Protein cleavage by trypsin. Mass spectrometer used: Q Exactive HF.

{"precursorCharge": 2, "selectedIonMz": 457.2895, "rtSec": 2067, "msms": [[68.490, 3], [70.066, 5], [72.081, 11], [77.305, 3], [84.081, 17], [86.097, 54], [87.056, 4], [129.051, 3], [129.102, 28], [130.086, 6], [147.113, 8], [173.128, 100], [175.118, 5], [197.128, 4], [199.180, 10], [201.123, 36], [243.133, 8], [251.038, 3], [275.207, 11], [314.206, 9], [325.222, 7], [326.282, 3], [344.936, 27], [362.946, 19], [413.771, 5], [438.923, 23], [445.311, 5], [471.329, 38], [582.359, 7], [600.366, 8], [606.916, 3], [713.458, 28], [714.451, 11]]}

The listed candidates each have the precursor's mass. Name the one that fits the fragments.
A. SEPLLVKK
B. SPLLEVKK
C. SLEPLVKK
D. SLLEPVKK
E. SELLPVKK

D; SLLEPVKK.

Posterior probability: 99%
Ion assignments:
70.066	P immonium
72.081	V immonium
84.081	K-NH3 immonium
86.097	L/I immonium
129.102	y1-H2O
130.086	y1-NH3
147.113	y1
173.128	a2
197.128	internal PV
201.123	b2
243.133	internal LE
275.207	y2
314.206	b3
325.222	internal PVK
413.771	y7++
471.329	y4
582.359	y5-H2O
600.366	y5
713.458	y6